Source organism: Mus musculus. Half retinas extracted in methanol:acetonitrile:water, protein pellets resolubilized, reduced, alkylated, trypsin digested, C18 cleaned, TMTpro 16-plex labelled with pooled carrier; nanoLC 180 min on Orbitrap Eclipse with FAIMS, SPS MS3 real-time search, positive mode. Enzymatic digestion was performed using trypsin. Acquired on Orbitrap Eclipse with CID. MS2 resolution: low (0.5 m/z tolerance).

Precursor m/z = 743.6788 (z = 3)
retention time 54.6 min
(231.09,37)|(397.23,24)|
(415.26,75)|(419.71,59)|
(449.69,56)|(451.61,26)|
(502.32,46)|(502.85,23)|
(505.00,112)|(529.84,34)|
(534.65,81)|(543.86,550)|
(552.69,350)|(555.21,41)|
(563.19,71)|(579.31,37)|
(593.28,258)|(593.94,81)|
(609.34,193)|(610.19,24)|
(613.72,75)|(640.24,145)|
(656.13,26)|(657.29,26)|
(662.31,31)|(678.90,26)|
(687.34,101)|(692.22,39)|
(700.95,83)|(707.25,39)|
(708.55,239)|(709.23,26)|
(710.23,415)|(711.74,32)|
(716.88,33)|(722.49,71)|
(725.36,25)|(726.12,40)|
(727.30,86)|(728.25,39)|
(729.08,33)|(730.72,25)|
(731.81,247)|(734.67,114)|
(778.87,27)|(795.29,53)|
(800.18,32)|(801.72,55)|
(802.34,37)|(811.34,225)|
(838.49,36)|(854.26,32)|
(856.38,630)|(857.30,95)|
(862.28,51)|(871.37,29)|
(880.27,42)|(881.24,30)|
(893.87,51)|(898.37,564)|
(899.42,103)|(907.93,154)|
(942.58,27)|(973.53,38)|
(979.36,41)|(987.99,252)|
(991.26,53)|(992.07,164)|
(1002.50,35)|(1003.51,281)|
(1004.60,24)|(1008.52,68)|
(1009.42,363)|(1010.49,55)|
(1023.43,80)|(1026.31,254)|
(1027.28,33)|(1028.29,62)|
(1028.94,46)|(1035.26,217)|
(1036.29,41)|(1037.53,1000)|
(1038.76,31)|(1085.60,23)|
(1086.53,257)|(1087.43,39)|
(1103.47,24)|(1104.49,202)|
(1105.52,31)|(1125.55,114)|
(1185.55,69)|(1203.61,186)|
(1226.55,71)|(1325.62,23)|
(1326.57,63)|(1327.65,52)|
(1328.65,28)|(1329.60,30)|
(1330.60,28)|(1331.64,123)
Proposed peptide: (tmtpro)-YGDSEFTVQSTTGHC(cam)VH, probability 0.99
PTMs: a TMTpro tag on the N-terminus and carbamidomethylation on C15 | Calculated mass: 2228.0129 Da | Precursor mass error: +0.8 ppm | Share of listed intensity explained: 63% | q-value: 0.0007 | Taxon: Mus musculus | Termini: one end was not made by the enzyme
Fragment annotation:
| m/z | ion |
|---|---|
| 415.26 | y3 |
| 449.69 | y8++ |
| 552.69 | b7++ |
| 593.28 | b8-H2O++ |
| 609.34 | y5 |
| 610.19 | y5 isotope |
| 640.24 | b3 |
| 687.34 | y12++ |
| 700.95 | b10-H2O++ |
| 710.23 | y6 |
| 727.30 | b4 |
| 728.25 | b4 isotope |
| 811.34 | y7 |
| 856.38 | b5 |
| 857.30 | b5 isotope |
| 898.37 | y8 |
| 899.42 | y8 isotope |
| 907.93 | b14++ |
| 987.99 | b15++ |
| 1003.51 | b6 |
| 1004.60 | b6 isotope |
| 1009.42 | y9-NH3 |
| 1010.49 | y9-NH3 isotope |
| 1026.31 | y9 |
| 1027.28 | y9 isotope |
| 1037.53 | b16++ |
| 1086.53 | b7-H2O |
| 1087.43 | b7-H2O isotope |
| 1104.49 | b7 |
| 1105.52 | b7 isotope |
| 1125.55 | y10 |
| 1185.55 | b8-H2O |
| 1203.61 | b8 |
| 1226.55 | y11 |
| 1331.64 | b9 |